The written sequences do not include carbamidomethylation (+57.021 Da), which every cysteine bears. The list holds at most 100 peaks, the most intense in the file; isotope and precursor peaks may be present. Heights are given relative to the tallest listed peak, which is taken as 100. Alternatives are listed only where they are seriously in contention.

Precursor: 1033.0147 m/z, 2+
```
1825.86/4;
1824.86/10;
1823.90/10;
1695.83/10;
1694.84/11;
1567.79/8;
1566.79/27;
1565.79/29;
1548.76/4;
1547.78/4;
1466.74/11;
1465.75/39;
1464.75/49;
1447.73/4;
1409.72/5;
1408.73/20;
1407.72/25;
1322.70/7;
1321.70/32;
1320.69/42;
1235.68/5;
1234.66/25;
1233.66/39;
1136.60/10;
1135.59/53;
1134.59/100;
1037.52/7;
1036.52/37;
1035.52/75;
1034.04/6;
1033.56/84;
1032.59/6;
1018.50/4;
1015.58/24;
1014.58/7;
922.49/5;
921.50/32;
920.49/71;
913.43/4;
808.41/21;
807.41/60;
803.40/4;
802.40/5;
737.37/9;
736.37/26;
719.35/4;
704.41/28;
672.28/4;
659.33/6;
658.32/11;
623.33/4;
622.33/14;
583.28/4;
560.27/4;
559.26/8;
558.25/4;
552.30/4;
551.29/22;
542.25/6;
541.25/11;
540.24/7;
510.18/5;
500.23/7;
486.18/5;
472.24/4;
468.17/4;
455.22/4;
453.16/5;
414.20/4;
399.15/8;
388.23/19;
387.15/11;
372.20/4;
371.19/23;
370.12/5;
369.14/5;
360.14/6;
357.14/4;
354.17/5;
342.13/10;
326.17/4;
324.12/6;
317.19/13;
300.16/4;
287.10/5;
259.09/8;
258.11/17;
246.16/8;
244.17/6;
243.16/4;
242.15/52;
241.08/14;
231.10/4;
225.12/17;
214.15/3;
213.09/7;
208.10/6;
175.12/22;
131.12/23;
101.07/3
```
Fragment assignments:
m/z 175.12: y(1) +R
m/z 246.16: y(2) +A
m/z 317.19: y(3) +A
m/z 388.23: y(4) +A
m/z 551.29: y(5) +Y
m/z 622.33: y(6) +A
m/z 736.37: y(7) +N
m/z 807.41: y(8) +A
m/z 920.49: y(9) +I
m/z 1035.52: y(10) +D
m/z 1134.59: y(11) +V
m/z 1233.66: y(12) +V
m/z 1320.69: y(13) +S
m/z 1407.72: y(14) +S
m/z 1464.75: y(15) +G
m/z 1565.79: y(16) +T
m/z 1694.84: y(17) +E
m/z 242.15: b(2) +LQ
m/z 371.19: b(3) +E
m/z 500.23: b(4) +E
m/z 719.35: y(7)-NH3
m/z 1018.50: y(10)-NH3
m/z 1447.73: y(15)-NH3
m/z 1547.78: y(16)-H2O
m/z 1548.76: y(16)-NH3
m/z 225.12: b(2)-NH3
m/z 354.17: b(3)-NH3
m/z 913.43: b(9)-H2O
m/z 214.15: a(2)
m/z 472.24: a(4)
m/z 213.09: internal-ET-H2O
m/z 231.10: internal-ET
m/z 258.11: internal-QE
m/z 342.13: internal-EET-H2O
m/z 360.14: internal-EET
m/z 414.20: internal-DIAN
m/z 101.07: immonium Q
m/z 243.16: b(2) isotope
m/z 372.20: b(3) isotope
m/z 552.30: y(5) isotope
m/z 737.37: y(7) isotope
m/z 808.41: y(8) isotope
m/z 921.50: y(9) isotope
m/z 922.49: y(9) 2nd isotope
m/z 1036.52: y(10) isotope
m/z 1037.52: y(10) 2nd isotope
m/z 1135.59: y(11) isotope
m/z 1136.60: y(11) 2nd isotope
m/z 1234.66: y(12) isotope
m/z 1321.70: y(13) isotope
m/z 1322.70: y(13) 2nd isotope
m/z 1408.73: y(14) isotope
m/z 1409.72: y(14) 2nd isotope
m/z 1465.75: y(15) isotope
m/z 1466.74: y(15) 2nd isotope
m/z 1566.79: y(16) isotope
m/z 1567.79: y(16) 2nd isotope
m/z 1695.83: y(17) isotope
Assignment: LQEETGSSVVDIANAYAAAR, secure
Elemental formula: C87H141N25O33
Calculated monoisotopic mass: 2064.0124 Da
Intensity explained: 75%
Cleavages seen: 18 of 19
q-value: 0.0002
Protein's organism: Vibrio cholerae
Stretches of unproven order: L1-Q2

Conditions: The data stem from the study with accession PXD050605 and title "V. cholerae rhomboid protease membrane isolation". The sample material stems from Vibrio cholerae O1 biovar El Tor str. N16961. Proteolysis: trypsin. Data acquired on Orbitrap Fusion Lumos.